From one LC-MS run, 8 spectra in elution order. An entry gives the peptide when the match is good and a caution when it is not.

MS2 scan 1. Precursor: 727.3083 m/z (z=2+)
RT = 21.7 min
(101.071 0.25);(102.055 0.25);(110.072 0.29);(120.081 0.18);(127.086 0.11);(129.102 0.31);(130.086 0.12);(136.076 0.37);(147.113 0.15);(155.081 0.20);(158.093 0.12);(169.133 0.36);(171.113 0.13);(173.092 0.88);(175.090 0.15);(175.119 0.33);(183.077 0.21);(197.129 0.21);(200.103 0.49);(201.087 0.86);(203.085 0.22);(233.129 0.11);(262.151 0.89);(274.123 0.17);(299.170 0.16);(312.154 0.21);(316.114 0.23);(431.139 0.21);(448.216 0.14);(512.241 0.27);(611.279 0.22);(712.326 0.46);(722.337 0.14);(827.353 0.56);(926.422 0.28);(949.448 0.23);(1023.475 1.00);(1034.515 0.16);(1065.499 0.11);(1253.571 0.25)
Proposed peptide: unidentified
Neutral mass: 1452.602 Da

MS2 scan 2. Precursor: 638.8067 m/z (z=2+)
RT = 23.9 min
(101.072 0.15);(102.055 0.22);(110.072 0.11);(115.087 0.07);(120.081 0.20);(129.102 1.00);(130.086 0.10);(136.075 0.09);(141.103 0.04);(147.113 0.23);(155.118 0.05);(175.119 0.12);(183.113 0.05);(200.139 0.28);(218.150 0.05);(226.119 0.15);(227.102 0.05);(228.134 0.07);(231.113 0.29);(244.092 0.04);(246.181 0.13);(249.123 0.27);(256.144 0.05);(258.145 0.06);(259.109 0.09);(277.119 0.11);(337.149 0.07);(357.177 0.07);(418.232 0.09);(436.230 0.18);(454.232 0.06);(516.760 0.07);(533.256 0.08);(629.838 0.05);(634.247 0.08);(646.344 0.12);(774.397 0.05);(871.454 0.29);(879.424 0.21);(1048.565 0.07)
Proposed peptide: EFEPQLDE[Methyl]GAK
Match confidence: fairly confident, 85%
Other possibilities: EFEPQLD[Methyl]EGAK (doubtful, 5%)
Mods: methylation on E8 | Molecular formula: C56H85N13O21 | Precursor mass error: +0.4 ppm | Neutral mass: 1275.599 Da
Ion assignments (top candidate): 101.072 = Imm-Q; 102.055 = a1; 120.081 = Imm-F; 129.102 = y1-H2O; 130.086 = y1-NH3; 147.113 = y1; 200.139 = y2-H2O; 218.150 = y2; 249.123 = a2; 258.145 = y3-NH3; 259.109 = b2-H2O; 277.119 = b2; 357.177 = int QLD; 418.232 = y4; 436.230 = y8++; 454.232 = int PQLD; 533.256 = y5; 646.344 = y6; 774.397 = y7; 871.454 = y8

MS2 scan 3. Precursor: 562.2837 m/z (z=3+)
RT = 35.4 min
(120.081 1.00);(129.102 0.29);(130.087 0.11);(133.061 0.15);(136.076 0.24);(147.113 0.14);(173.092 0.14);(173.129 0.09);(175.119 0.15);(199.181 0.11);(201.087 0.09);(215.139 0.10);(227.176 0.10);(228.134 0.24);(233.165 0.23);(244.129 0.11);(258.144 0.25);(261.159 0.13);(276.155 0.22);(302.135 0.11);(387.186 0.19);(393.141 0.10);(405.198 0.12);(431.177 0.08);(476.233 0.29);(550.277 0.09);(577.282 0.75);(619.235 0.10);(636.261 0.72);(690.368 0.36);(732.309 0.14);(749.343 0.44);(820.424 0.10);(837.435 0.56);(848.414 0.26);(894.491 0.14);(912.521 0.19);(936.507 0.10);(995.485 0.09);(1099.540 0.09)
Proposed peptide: unidentified
Neutral mass: 1683.829 Da

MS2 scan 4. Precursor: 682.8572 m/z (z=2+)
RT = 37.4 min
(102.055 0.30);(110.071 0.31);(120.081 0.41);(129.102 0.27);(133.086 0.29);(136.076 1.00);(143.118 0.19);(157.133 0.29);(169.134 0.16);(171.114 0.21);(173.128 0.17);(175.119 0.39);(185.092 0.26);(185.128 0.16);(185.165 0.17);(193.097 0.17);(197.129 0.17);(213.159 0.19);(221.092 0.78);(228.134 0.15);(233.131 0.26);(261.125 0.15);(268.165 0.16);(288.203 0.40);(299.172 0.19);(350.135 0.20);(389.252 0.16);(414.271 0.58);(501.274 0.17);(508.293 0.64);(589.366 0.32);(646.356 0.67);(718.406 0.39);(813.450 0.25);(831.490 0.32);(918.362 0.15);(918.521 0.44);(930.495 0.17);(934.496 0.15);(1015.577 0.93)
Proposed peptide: YGEPSIE[Methyl]SVLTR
Match confidence: doubtful, 25%
Neutral mass: 1363.700 Da
Ion assignments: 102.055 = Imm-E; 136.076 = Imm-Y; 175.119 = y1; 185.092 = int PS; 185.165 = int VL-CO; 193.097 = a2; 213.159 = int VL; 221.092 = b2; 350.135 = b3; 389.252 = y3; 508.293 = y9++; 718.406 = y6; 831.490 = y7; 918.521 = y8; 1015.577 = y9

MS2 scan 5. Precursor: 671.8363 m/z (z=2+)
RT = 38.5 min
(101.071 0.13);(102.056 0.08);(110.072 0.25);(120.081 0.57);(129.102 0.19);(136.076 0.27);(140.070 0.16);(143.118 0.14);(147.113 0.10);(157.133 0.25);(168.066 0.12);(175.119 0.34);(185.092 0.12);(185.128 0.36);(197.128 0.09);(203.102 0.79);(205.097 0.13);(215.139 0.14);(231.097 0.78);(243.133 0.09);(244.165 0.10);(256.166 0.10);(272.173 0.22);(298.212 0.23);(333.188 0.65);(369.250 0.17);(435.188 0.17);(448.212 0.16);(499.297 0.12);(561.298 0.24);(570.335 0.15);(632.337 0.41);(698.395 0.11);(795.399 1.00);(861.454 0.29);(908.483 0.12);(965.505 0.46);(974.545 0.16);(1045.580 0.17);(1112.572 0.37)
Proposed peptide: SE[Methyl]FGIYALDTGR
Match confidence: fairly confident, 85%
Mods: methylation on E2 | Molecular formula: C60H91N15O20 | Precursor mass error: +1.2 ppm | Neutral mass: 1341.658 Da
Ion assignments: 120.081 = Imm-F; 136.076 = Imm-Y; 157.133 = int AL-CO; 175.119 = y1; 185.128 = int AL; 203.102 = a2; 205.097 = int FG; 231.097 = b2; 333.188 = y3; 435.188 = b4; 448.212 = y4; 561.298 = y5; 632.337 = y6; 795.399 = y7; 908.483 = y8; 965.505 = y9; 1112.572 = y10

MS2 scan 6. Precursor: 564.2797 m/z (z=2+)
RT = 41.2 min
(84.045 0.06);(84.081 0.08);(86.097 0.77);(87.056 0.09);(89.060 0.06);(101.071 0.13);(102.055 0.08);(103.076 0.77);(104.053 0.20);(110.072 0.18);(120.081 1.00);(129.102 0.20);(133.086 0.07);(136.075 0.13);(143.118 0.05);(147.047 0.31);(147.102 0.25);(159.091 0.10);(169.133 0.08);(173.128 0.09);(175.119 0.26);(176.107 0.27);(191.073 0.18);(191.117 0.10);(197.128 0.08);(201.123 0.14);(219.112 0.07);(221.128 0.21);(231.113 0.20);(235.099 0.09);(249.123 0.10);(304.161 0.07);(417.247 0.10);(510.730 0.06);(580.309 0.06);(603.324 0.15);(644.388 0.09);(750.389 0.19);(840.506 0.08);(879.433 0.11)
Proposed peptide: FTEFWIER
Match confidence: confident, 99%
Mods: none | Molecular formula: C55H74N12O14 | Precursor mass error: +0.1 ppm | Neutral mass: 1126.545 Da
Ion assignments: 84.045 = Imm-E-H2O; 86.097 = Imm-L/I; 102.055 = Imm-E; 120.081 = Imm-F; 159.091 = Imm-W; 175.119 = y1; 221.128 = a2; 231.113 = b2-H2O; 249.123 = b2; 304.161 = y2; 417.247 = y3; 603.324 = y4; 750.389 = y5; 879.433 = y6

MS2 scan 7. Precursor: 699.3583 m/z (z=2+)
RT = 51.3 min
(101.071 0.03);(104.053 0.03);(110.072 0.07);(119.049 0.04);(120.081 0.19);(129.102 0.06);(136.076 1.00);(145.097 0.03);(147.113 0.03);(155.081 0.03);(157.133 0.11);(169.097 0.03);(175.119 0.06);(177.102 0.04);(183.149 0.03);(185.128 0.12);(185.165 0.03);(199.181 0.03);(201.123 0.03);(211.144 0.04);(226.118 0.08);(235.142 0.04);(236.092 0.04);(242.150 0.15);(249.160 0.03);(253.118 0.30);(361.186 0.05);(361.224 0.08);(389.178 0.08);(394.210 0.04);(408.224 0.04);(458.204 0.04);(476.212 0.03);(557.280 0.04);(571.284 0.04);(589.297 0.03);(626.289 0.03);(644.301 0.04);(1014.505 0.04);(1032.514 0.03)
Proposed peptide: ALGFPAPGAYSIYA
Match confidence: tentative, 60%
Neutral mass: 1396.702 Da
Ion assignments: 120.081 = Imm-F; 136.076 = Imm-Y; 155.081 = int PG; 157.133 = a2; 169.097 = int PA; 185.128 = b2; 201.123 = int SI; 226.118 = int APG; 242.150 = b3; 253.118 = y2; 394.210 = int PAPGA; 476.212 = int PGAYS; 589.297 = int PGAYSI; 1014.505 = b11-H2O; 1032.514 = b11

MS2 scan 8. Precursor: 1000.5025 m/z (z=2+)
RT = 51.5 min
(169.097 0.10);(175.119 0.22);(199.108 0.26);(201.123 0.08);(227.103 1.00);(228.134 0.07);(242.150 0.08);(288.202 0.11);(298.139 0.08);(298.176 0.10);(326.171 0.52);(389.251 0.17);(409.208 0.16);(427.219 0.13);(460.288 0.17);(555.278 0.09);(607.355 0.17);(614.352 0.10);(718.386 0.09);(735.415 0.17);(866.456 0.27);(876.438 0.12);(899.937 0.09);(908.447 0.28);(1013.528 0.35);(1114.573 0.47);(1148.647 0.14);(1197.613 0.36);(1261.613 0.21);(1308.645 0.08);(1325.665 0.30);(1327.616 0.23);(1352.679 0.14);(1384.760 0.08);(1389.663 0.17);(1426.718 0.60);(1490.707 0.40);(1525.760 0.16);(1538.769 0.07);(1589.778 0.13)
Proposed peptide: unidentified
Neutral mass: 1998.990 Da

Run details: Proteins were cut into peptides with trypsin. Instrument: Q Exactive.